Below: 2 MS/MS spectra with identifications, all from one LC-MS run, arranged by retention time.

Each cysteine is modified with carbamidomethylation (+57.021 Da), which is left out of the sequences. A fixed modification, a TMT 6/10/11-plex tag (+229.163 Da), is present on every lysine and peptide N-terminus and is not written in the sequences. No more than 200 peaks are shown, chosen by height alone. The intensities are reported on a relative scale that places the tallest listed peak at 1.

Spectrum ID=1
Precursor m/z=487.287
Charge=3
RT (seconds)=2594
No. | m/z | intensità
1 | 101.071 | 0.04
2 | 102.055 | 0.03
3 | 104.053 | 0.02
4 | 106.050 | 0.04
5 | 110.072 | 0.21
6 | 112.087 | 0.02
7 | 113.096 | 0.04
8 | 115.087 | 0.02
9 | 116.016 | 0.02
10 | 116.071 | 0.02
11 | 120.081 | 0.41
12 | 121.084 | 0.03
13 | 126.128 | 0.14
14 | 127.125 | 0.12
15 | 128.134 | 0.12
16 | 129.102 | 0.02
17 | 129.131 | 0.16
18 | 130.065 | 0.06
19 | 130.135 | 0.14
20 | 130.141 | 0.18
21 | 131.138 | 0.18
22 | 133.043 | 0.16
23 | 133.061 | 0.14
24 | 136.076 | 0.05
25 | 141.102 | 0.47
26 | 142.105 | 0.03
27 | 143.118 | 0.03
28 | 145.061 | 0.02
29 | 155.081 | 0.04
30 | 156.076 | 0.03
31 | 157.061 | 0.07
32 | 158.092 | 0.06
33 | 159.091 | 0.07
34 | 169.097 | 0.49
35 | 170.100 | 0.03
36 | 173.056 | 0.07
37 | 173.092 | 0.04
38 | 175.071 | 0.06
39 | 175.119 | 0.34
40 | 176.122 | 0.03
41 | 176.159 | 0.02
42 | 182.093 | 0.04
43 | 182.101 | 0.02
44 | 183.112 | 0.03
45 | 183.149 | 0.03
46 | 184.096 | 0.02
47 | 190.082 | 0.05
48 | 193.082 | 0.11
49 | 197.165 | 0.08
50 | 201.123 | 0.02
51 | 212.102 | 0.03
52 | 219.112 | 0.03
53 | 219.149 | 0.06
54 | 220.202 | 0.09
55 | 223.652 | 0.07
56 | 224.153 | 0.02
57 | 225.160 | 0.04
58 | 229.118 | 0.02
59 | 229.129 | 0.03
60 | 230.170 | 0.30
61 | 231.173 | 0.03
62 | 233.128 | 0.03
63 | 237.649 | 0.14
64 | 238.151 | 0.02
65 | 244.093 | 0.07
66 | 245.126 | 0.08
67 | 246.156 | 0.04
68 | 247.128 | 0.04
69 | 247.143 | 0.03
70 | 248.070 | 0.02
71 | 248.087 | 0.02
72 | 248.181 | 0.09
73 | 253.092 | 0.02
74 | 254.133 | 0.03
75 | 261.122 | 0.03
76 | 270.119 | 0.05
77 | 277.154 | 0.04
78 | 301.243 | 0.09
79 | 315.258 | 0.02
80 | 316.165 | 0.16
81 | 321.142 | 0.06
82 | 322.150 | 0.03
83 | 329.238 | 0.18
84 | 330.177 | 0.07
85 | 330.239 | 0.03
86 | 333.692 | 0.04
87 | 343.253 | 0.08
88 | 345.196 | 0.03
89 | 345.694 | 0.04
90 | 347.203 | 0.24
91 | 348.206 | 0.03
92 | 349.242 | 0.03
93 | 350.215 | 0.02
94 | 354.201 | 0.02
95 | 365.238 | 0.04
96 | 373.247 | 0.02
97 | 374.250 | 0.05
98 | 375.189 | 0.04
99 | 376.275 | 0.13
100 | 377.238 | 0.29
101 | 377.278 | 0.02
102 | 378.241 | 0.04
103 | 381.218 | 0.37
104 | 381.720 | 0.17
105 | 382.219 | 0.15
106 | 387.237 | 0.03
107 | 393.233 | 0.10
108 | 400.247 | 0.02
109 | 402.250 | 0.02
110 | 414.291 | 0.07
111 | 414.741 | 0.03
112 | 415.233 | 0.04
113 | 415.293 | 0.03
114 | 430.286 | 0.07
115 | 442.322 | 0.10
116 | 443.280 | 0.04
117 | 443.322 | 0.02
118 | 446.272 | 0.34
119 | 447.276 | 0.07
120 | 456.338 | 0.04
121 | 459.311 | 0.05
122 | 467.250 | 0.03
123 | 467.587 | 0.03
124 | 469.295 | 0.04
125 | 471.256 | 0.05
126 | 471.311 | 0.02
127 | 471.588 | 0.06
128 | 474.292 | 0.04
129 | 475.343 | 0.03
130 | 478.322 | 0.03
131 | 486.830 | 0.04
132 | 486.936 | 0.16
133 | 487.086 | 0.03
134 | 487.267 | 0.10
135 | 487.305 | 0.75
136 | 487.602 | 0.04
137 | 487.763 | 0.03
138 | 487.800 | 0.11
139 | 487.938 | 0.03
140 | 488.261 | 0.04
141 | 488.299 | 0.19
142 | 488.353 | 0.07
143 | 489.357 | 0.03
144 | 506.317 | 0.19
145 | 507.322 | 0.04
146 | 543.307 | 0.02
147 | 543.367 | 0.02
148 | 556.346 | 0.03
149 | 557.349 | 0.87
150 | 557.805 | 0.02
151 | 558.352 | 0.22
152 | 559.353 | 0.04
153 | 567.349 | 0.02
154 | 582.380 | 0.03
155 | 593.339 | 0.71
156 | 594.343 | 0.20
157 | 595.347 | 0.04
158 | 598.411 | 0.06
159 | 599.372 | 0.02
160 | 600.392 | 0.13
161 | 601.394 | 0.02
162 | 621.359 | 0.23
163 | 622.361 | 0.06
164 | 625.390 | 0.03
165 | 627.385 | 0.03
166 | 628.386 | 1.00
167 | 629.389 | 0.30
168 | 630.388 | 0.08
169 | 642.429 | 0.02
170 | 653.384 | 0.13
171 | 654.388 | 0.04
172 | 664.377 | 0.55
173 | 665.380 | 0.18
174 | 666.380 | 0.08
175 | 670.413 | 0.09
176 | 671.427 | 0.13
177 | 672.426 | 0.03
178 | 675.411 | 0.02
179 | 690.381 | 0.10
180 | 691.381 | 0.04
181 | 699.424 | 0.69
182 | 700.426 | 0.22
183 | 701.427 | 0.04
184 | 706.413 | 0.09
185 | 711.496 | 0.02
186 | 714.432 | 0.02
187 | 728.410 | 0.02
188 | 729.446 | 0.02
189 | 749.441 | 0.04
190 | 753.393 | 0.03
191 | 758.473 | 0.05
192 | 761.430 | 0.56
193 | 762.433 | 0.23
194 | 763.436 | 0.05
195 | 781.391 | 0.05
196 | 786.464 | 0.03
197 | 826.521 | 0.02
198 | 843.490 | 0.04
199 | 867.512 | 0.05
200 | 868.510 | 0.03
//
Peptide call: VLDAAPAFVTAR
Est. probability: 99%
Alternative assignments: none in contention
Ions assigned: 112.087 -> immonium R-17 | 120.081 -> immonium F | 121.084 -> immonium F+i | 126.128 -> tag reporter | 127.125 -> tag reporter | 128.134 -> tag reporter | 129.131 -> tag reporter | 130.135 -> tag reporter | 130.141 -> tag reporter | 131.138 -> tag reporter | 141.102 -> AP-28 internal | 142.105 -> AP-28 internal+i | 155.081 -> TA-18 internal | 158.092 -> y1-17 | 169.097 -> AP internal | 170.100 -> AP internal+i | 173.092 -> TA internal | 175.119 -> y1 | 176.122 -> y1+i | 183.112 -> VT-18 internal | 201.123 -> VT internal | 219.112 -> AF internal | 219.149 -> FV-28 internal | 229.118 -> LD internal | 229.129 -> y2-17 | 230.170 -> whole tag | 231.173 -> whole tag+i | 246.156 -> y2 | 247.143 -> FV internal | 301.243 -> a1 | 316.165 -> PAF internal | 329.238 -> b1 | 330.177 -> y3-17 | 330.239 -> b1+i | 347.203 -> y3 | 348.206 -> y3+i | 381.218 -> y7(2+) | 381.720 -> y7(2+)+i | 382.219 -> y7(2+)+2i | 415.233 -> PAFV internal | 442.322 -> b2 | 443.322 -> b2+i | 446.272 -> y4 | 447.276 -> y4+i | 557.349 -> b3 | 558.352 -> b3+i | 559.353 -> b3+2i | 593.339 -> y5 | 594.343 -> y5+i | 595.347 -> y5+2i | 600.392 -> a4 | 601.394 -> a4+i | 628.386 -> b4 | 629.389 -> b4+i | 630.388 -> b4+2i | 664.377 -> y6 | 665.380 -> y6+i | 666.380 -> y6+2i | 671.427 -> a5 | 672.426 -> a5+i | 699.424 -> b5 | 700.426 -> b5+i | 701.427 -> b5+2i | 761.430 -> y7 | 762.433 -> y7+i | 763.436 -> y7+2i | 867.512 -> b7 | 868.510 -> b7+i

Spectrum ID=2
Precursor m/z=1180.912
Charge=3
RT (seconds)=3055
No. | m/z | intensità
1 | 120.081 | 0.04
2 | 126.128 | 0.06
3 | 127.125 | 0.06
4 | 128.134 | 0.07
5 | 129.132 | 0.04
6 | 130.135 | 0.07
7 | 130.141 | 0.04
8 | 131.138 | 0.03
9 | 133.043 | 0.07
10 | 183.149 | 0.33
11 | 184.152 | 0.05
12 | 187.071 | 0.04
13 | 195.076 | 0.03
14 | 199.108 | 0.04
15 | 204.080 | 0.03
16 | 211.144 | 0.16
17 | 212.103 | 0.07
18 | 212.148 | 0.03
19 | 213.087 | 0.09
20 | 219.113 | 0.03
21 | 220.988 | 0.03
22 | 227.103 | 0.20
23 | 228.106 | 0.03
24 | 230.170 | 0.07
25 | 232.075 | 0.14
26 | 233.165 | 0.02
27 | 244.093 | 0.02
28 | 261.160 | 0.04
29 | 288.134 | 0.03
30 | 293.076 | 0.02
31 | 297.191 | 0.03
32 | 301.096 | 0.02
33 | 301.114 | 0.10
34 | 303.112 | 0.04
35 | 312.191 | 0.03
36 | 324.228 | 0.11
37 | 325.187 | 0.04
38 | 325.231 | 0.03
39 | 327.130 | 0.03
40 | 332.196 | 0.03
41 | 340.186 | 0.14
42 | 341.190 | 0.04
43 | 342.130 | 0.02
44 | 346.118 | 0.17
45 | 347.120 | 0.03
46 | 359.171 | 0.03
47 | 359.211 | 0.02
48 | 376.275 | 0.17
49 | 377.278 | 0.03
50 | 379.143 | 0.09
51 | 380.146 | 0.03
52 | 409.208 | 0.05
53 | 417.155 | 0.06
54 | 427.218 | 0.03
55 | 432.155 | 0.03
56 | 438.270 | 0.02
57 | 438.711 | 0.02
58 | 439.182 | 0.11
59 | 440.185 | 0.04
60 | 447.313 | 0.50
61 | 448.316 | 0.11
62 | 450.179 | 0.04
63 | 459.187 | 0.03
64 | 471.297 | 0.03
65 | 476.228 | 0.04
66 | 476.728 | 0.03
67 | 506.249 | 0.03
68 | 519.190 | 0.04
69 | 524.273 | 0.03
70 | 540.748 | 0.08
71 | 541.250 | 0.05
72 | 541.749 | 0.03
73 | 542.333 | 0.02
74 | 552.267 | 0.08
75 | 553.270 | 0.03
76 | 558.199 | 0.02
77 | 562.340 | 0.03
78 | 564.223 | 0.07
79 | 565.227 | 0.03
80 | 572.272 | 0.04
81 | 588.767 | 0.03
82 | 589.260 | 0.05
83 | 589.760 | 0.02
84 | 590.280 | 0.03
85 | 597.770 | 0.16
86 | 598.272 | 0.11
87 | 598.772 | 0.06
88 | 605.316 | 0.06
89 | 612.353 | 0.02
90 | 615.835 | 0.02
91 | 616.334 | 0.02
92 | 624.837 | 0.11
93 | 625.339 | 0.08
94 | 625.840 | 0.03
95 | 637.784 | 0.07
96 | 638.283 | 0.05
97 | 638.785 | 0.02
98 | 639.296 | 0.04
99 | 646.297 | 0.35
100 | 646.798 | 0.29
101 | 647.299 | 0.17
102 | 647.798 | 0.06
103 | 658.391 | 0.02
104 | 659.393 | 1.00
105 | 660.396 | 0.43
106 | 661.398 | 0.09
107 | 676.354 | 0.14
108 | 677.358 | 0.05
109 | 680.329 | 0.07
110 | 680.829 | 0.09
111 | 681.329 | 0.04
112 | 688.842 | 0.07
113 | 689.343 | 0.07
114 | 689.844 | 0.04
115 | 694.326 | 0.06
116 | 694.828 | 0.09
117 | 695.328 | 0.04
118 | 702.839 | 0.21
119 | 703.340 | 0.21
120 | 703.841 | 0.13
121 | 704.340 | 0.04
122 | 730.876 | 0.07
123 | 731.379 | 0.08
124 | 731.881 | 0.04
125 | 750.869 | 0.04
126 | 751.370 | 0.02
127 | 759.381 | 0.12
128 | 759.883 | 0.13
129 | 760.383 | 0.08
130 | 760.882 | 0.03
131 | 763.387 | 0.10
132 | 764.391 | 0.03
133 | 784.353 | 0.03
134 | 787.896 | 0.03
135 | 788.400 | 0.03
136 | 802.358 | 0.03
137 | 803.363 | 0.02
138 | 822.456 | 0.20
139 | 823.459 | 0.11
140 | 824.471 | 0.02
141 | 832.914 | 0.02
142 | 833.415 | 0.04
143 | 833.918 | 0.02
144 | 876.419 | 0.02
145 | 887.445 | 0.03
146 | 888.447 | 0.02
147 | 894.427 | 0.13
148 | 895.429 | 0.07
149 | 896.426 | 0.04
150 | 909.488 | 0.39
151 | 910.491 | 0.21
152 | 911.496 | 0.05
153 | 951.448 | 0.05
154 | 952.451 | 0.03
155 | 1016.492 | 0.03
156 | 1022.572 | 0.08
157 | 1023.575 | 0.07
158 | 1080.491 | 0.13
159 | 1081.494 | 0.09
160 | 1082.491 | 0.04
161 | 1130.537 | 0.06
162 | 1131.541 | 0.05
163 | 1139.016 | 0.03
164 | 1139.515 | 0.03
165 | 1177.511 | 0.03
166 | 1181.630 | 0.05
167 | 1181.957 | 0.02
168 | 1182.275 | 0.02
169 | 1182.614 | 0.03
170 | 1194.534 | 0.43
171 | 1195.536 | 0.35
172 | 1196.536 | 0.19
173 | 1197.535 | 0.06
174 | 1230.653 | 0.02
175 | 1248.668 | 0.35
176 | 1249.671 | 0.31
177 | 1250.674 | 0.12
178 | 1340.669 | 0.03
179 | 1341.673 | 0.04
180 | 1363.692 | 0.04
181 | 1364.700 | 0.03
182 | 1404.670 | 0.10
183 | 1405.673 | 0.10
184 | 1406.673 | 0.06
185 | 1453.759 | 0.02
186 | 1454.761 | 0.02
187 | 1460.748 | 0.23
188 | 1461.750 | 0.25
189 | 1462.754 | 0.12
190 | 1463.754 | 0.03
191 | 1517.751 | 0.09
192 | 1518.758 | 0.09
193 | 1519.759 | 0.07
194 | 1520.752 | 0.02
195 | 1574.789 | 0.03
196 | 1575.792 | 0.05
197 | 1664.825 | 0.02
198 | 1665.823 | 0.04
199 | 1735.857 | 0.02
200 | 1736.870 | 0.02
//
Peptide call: EM(ox)VASMGENPIIFACANPDPEISYPDAK
Est. probability: 99%
Alternative assignments: none in contention
Ions assigned: 120.081 -> immonium F | 126.128 -> tag reporter | 127.125 -> tag reporter | 128.134 -> tag reporter | 129.132 -> tag reporter | 130.135 -> tag reporter | 130.141 -> tag reporter | 131.138 -> tag reporter | 133.043 -> immonium C(cam) | 183.149 -> PI-28 internal | 184.152 -> PI-28 internal+i | 187.071 -> GE internal | 199.108 -> PE-28 internal | 204.080 -> AC-28 internal | 211.144 -> PI internal | 212.103 -> NP internal | 212.148 -> PI internal+i | 213.087 -> PD internal | 219.113 -> FA internal | 227.103 -> PE internal | 228.106 -> PE internal+i | 230.170 -> whole tag | 232.075 -> AC internal | 233.165 -> IF-28 internal | 244.093 -> EN internal | 261.160 -> IF internal | 301.114 -> GEN internal | 303.112 -> ACA internal | 324.228 -> PII internal | 325.187 -> NPI internal | 325.231 -> PII internal+i | 327.130 -> NPD internal | 332.196 -> IFA internal | 340.186 -> PEI internal | 341.190 -> PEI internal+i | 342.130 -> DPE internal | 346.118 -> CAN internal | 347.120 -> CAN internal+i | 359.211 -> b1 | 376.275 -> y1 | 377.278 -> y1+i | 379.143 -> FAC internal | 380.146 -> FAC internal+i | 417.155 -> ACAN internal | 427.218 -> PEIS internal | 432.155 -> MGEN internal | 438.270 -> NPII internal | 439.182 -> PDPE internal | 440.185 -> PDPE internal+i | 447.313 -> y2 | 448.316 -> y2+i | 450.179 -> FACA internal | 471.297 -> PIIF internal | 506.249 -> b2 | 542.333 -> PIIFA internal | 552.267 -> PDPEI internal | 553.270 -> PDPEI internal+i | 562.340 -> y3 | 590.280 -> PEISY internal | 605.316 -> b3 | 612.353 -> b4-64 | 615.835 -> y9-18(2+) | 616.334 -> y9-18(2+)+i | 624.837 -> y9(2+) | 625.339 -> y9(2+)+i | 625.840 -> y9(2+)+2i | 639.296 -> PDPEIS internal | 659.393 -> y4 | 660.396 -> y4+i | 661.398 -> y4+2i | 676.354 -> b4 | 677.358 -> b4+i | 730.876 -> y11(2+) | 731.379 -> y11(2+)+i | 731.881 -> y11(2+)+2i | 763.387 -> b5 | 764.391 -> b5+i | 787.896 -> y12(2+) | 788.400 -> y12(2+)+i | 822.456 -> y5 | 823.459 -> y5+i | 876.419 -> b6-18 | 887.445 -> b7-64 | 888.447 -> b7-64+i | 894.427 -> b6 | 895.429 -> b6+i | 896.426 -> b6+2i | 909.488 -> y6 | 910.491 -> y6+i | 911.496 -> y6+2i | 951.448 -> b7 | 952.451 -> b7+i | 1016.492 -> b8-64 | 1022.572 -> y7 | 1023.575 -> y7+i | 1080.491 -> b8 | 1081.494 -> b8+i | 1082.491 -> b8+2i | 1130.537 -> b9-64 | 1131.541 -> b9-64+i | 1177.511 -> b9-17 | 1194.534 -> b9 | 1195.536 -> b9+i | 1196.536 -> b9+2i | 1197.535 -> b9+3i | 1230.653 -> y9-18 | 1248.668 -> y9 | 1249.671 -> y9+i | 1250.674 -> y9+2i | 1340.669 -> b11-64 | 1341.673 -> b11-64+i | 1363.692 -> y10 | 1364.700 -> y10+i | 1404.670 -> b11 | 1405.673 -> b11+i | 1406.673 -> b11+2i | 1453.759 -> b12-64 | 1454.761 -> b12-64+i | 1460.748 -> y11 | 1461.750 -> y11+i | 1462.754 -> y11+2i | 1463.754 -> y11+3i | 1517.751 -> b12 | 1518.758 -> b12+i | 1519.759 -> b12+2i | 1520.752 -> b12+3i | 1574.789 -> y12 | 1575.792 -> y12+i | 1664.825 -> b13 | 1665.823 -> b13+i | 1735.857 -> b14 | 1736.870 -> b14+i

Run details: This one is from Oceanidesulfovibrio marinus. Sample conditions: run type: fraction series; strain: CS1; material: cells. Digestion of the proteins employed trypsin. Recorded with HCD fragmentation (instrument: Q Exactive Plus).